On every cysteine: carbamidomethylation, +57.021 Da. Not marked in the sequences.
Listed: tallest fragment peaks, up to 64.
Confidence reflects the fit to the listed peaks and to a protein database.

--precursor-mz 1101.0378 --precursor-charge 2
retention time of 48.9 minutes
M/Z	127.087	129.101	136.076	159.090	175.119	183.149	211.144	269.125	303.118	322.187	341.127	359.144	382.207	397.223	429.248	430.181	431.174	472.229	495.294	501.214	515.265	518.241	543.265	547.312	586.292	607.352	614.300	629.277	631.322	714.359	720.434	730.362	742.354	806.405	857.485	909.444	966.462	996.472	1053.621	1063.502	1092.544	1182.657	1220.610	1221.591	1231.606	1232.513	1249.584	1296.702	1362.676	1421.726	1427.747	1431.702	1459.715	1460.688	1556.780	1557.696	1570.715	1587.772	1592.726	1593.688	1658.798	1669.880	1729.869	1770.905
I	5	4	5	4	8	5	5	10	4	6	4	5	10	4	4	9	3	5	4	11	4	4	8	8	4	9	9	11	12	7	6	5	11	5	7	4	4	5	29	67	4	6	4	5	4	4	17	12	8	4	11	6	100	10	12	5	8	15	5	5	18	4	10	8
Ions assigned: y1 +R 175.119, y2 +F 322.187, y7 806.405, y8 +C 966.462, y9 +P 1063.502, y10 +W 1249.584, y11 +L 1362.676, y12 +P 1459.715, y12++ 730.362, y13 +Q 1587.772, y14 +A 1658.798, y15 +A 1729.869, b2 +LP 211.144, b4 +TC 472.229, b5 +A 543.265, b6 +A 614.300, b7 +Q 742.354, a2 183.149, a5 515.265, a7 714.359, PLW internal 397.223, CAAQ internal 431.174, PTCAA internal 501.214, W immonium 159.090
Best match: LPTCAAQPLWPCGGQIEFR
Confidence: confident
Formula: C98H149N27O27S2
Precursor error: +2.4 ppm
Explained intensity: 55%
Backbone bonds with an ion: 12 of 18
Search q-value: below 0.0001
Protein match: ATP-binding cassette sub-family C member 6 (Abcc6, Q9R1S7)
Residues: 1245-1263
Residues the ladder does not order: L1-P2, T3-C4, G13-E17

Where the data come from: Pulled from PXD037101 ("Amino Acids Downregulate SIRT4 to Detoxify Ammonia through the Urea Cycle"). Source organism: Mus musculus. Conditions of this sample: material: liver; extract: carbamyl-lysine peptide immunoenrichment. Digest: trypsin. The instrument was Orbitrap Fusion Lumos, and the fragmentation method was HCD.